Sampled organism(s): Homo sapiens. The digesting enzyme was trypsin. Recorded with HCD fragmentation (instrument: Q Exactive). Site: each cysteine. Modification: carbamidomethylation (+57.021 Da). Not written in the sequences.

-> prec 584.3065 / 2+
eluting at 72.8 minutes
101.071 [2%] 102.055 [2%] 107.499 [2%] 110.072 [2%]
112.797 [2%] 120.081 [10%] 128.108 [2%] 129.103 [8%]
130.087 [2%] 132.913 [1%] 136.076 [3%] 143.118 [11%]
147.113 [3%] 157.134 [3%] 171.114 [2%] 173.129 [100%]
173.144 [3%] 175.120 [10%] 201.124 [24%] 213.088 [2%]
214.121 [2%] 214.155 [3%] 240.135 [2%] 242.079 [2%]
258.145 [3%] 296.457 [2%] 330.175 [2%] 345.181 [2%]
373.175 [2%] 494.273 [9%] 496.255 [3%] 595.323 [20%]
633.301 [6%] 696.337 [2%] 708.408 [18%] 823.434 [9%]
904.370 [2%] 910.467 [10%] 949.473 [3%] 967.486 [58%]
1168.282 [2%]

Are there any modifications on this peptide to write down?
No reportable modification.

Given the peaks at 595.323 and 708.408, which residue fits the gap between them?
The match is leucine or isoleucine (L/I): gap 113.085, residue mass 113.084.

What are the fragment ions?
175.120 -> y1 | 494.273 -> y4 | 595.323 -> y5 | 708.408 -> y6 | 823.434 -> y7 | 910.467 -> y8 | 967.486 -> y9 | 201.124 -> b2 | 258.145 -> b3 | 345.181 -> b4 | 330.175 -> y3-NH3 | 949.473 -> y9-H2O | 240.135 -> b3-H2O | 173.129 -> a2 | 143.118 -> int(LG-CO) | 171.114 -> int(LG) | 373.175 -> int(LGSD) | 120.081 -> imm. F

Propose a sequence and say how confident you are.
SLGSDLTFATR (secure)